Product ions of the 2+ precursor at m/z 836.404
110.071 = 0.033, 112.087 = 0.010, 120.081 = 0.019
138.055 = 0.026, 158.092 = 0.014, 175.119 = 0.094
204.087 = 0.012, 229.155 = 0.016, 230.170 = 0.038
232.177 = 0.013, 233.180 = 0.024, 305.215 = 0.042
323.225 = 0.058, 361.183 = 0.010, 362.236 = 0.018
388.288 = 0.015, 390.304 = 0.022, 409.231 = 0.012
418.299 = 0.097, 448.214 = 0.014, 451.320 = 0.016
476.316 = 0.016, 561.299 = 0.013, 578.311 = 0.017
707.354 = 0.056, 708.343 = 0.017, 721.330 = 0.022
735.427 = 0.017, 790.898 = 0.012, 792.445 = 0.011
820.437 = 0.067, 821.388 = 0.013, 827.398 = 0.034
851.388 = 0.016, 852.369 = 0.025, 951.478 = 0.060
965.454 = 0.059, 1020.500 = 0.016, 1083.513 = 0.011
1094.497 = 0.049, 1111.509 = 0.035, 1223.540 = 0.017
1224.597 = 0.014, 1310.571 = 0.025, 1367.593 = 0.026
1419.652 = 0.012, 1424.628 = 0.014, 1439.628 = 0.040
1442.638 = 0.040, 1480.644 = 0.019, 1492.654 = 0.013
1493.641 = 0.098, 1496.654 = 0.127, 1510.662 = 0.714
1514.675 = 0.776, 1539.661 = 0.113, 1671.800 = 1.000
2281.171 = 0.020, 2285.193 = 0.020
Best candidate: (tmtpro)-GSEELMC(cam)LSGER - very strong
PTMs: a TMTpro tag on the N-terminus and carbamidomethylation on C7; Chemical formula: C61[13C]7H115N17[15N]2O25S2; Cleavages seen: 10 of 11; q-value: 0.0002; Source protein: CUB and Sushi multiple domains 2 (Csmd2, A0ABK0LJ80); Precursor neutral mass: 1670.793 Da; Residues the ladder does not order: G10-E11
Peaks accounted for: 175.119 y1, 361.183 y3, 448.214 y4, 561.299 y5, 721.330 y6, 852.369 y7, 965.454 y8, 1094.497 y9, 1223.540 y10, 1310.571 y11, 362.236 b1, 578.311 b3, 707.354 b4, 820.437 b5, 951.478 b6, 1111.509 b7, 1224.597 b8, 158.092 y1-NH3, 792.445 a5, 1083.513 a7, 827.398 p-H2O 2+, 1671.800 p, 112.087 imm R-NH3, 305.215 tag ion

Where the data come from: The biological material was derived from Rattus norvegicus. Proteolysis was carried out with trypsin. Recorded on Q Exactive HF.